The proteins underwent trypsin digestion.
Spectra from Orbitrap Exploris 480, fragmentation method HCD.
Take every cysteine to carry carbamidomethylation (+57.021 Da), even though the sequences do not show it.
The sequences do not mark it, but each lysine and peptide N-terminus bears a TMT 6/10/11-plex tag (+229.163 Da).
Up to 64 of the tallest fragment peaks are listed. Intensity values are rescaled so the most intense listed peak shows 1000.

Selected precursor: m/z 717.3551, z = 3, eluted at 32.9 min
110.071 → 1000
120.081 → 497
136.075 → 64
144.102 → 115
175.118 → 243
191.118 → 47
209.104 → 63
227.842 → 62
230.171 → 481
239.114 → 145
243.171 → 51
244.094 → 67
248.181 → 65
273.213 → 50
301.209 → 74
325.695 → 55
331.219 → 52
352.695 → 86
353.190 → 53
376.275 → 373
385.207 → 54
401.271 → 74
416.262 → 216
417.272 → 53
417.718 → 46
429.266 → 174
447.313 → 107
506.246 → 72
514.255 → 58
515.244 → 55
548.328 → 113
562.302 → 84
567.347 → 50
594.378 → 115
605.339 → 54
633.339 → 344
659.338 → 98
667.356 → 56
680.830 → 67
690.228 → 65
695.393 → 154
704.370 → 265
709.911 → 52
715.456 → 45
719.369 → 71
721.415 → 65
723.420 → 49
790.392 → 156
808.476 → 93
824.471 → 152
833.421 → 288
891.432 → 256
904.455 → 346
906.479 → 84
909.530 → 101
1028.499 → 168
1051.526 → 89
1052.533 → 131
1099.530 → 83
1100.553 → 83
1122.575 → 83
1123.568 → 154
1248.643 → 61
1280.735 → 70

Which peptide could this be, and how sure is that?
{"TSGSAAEAFAHTMQDLQR": "99%"}

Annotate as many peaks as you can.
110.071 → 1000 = imm H
120.081 → 497 = imm F
136.075 → 64 = n/a
144.102 → 115 = n/a
175.118 → 243 = y1
191.118 → 47 = n/a
209.104 → 63 = internal-AH
227.842 → 62 = n/a
230.171 → 481 = intact tag
239.114 → 145 = internal-HT
243.171 → 51 = n/a
244.094 → 67 = internal-QD
248.181 → 65 = n/a
273.213 → 50 = n/a
301.209 → 74 = n/a
325.695 → 55 = n/a
331.219 → 52 = b1
352.695 → 86 = n/a
353.190 → 53 = n/a
376.275 → 373 = n/a
385.207 → 54 = n/a
401.271 → 74 = n/a
416.262 → 216 = y3
417.272 → 53 = n/a
417.718 → 46 = n/a
429.266 → 174 = n/a
447.313 → 107 = n/a
506.246 → 72 = n/a
514.255 → 58 = y4-NH3
515.244 → 55 = n/a
548.328 → 113 = n/a
562.302 → 84 = b4
567.347 → 50 = n/a
594.378 → 115 = n/a
605.339 → 54 = n/a
633.339 → 344 = b5
659.338 → 98 = y5
667.356 → 56 = n/a
680.830 → 67 = b12 2+
690.228 → 65 = n/a
695.393 → 154 = n/a
704.370 → 265 = b6
709.911 → 52 = n/a
715.456 → 45 = n/a
719.369 → 71 = n/a
721.415 → 65 = n/a
723.420 → 49 = n/a
790.392 → 156 = y6
808.476 → 93 = n/a
824.471 → 152 = n/a
833.421 → 288 = b7
891.432 → 256 = y7
904.455 → 346 = b8
906.479 → 84 = n/a
909.530 → 101 = n/a
1028.499 → 168 = y8
1051.526 → 89 = b9
1052.533 → 131 = n/a
1099.530 → 83 = y9
1100.553 → 83 = n/a
1122.575 → 83 = b10
1123.568 → 154 = n/a
1248.643 → 61 = n/a
1280.735 → 70 = n/a

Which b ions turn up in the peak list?
b1, b4, b5, b6, b7, b8, b9, b10 and b12.